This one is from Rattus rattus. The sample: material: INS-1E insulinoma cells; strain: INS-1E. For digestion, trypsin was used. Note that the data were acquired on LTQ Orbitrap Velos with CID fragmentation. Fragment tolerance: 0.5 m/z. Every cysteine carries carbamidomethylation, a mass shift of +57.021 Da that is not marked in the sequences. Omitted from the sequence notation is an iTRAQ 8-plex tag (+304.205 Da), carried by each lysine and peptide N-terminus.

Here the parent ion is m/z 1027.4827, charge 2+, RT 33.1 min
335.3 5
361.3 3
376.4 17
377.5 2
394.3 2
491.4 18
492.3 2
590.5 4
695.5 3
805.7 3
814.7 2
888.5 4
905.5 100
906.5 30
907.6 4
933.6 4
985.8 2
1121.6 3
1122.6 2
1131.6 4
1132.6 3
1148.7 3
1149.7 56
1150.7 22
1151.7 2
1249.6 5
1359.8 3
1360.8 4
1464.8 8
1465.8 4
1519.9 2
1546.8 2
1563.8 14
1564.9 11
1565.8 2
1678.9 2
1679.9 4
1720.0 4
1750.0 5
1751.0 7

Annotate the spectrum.
335.3  y2
376.4  b1
377.5  b1 isotope
491.4  b2
492.3  b2 isotope
590.5  b3
695.5  y5
805.7  b5
888.5  y7-17
905.5  y7
906.5  y7 isotope
933.6  b6
1121.6  y9
1122.6  y9 isotope
1131.6  b8-18
1149.7  b8
1150.7  b8 isotope
1249.6  y10
1359.8  b10
1360.8  y11-17
1464.8  y12
1465.8  y12 isotope
1519.9  b11
1546.8  y13-17
1563.8  y13
1564.9  y13 isotope
1678.9  y14
1720.0  b13

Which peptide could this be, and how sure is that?
ADVSQQTDPLCAECR
Confidence in the match: 0.99

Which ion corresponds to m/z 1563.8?
m/z 1563.8 = y13; the last 13 residues (VSQQTDPLCAECR), charge 1+.